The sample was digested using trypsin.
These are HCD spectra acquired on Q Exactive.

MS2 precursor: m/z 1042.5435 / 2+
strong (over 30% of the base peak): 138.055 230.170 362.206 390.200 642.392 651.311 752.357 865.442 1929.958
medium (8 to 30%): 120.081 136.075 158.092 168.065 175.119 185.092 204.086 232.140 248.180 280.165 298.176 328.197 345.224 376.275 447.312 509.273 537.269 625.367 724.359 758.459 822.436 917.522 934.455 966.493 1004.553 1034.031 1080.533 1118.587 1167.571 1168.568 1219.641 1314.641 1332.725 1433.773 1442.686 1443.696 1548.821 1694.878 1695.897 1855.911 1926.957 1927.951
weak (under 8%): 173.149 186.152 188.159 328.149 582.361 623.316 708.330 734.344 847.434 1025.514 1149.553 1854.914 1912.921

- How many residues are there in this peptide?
  Residue count: 16.

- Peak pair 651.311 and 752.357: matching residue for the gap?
  A residue mass of 101.048, that of threonine (T), matches the observed gap of 101.046.

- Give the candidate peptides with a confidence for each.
  * [TMT6plex]-C[Carbamidomethyl]FNTLTNSFQPSLLGR: very high, 99%

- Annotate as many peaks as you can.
  - 175.12: y(1)
- 232.14: y(2)
- 345.22: y(3)
- 642.39: y(6)
- 917.52: y(8)
- 1004.55: y(9)
- 1118.59: y(10)
- 1219.64: y(11)
- 1332.73: y(12)
- 1433.77: y(13)
- 1694.88: y(15)
- 390.20: b(1)
- 537.27: b(2)
- 651.31: b(3)
- 752.36: b(4)
- 865.44: b(5)
- 966.49: b(6)
- 1080.53: b(7)
- 1167.57: b(8)
- 1314.64: b(9)
- 1442.69: b(10)
- 158.09: y(1)-17
- 328.20: y(3)-17
- 625.37: y(6)-17
- 734.34: b(4)-18
- 847.43: b(5)-18
- 1149.55: b(8)-18
- 362.21: a(1)
- 509.27: a(2)
- 623.32: a(3)
- 724.36: a(4)
- 1034.03: parent-17^2
- 185.09: int PS
- 280.17: int PSL-18
- 298.18: int PSL
- 120.08: imm(F)
- 230.17: tag ion
- 1168.57: b(8) iso1
- 1443.70: b(10) iso1

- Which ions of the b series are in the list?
  b1, b2, b3, b4, b5, b6, b7, b8, b9 and b10.

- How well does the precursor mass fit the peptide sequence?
  Error in ppm: 0.0 (calculated m/z 1042.5435).

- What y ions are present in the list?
  y1, y2, y3, y6, y8, y9, y10, y11, y12, y13 and y15.